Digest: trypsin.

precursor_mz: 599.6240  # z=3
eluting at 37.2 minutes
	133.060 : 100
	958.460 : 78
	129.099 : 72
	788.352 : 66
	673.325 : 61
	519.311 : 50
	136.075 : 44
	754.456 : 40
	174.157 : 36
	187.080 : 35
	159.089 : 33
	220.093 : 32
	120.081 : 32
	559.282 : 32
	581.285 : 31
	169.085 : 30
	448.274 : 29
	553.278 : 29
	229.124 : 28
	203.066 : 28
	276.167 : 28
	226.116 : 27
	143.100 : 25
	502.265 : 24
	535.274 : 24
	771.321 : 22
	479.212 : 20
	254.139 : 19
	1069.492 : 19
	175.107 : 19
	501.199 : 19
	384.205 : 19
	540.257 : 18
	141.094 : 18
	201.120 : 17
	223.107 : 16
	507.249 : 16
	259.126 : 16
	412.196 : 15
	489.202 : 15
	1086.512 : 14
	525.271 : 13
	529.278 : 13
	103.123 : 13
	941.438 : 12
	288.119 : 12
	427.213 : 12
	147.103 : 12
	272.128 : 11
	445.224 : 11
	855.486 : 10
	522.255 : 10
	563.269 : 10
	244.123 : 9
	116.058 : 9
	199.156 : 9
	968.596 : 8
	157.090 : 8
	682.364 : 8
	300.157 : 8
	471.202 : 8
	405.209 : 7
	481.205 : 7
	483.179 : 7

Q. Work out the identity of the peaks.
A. 159.089: W immonium, 276.167: y2, 300.157: b3, 405.209: y3, 412.196: internal-PAGW, 502.265: y4, 507.249: b6-H2O, 525.271: b6, 540.257: internal-PAGWQ, 559.282: y5, 673.325: y6, 771.321: y7-NH3, 788.352: y7, 941.438: y9-NH3, 958.460: y9, 1069.492: y10-NH3, 1086.512: y10

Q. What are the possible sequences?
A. EGIPAGWQGLDNGPETR
Match probability: 0.99

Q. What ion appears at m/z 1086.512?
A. Identity of m/z 1086.512: y10 - the last 10 residues (QGLDNGPETR), charge 1+.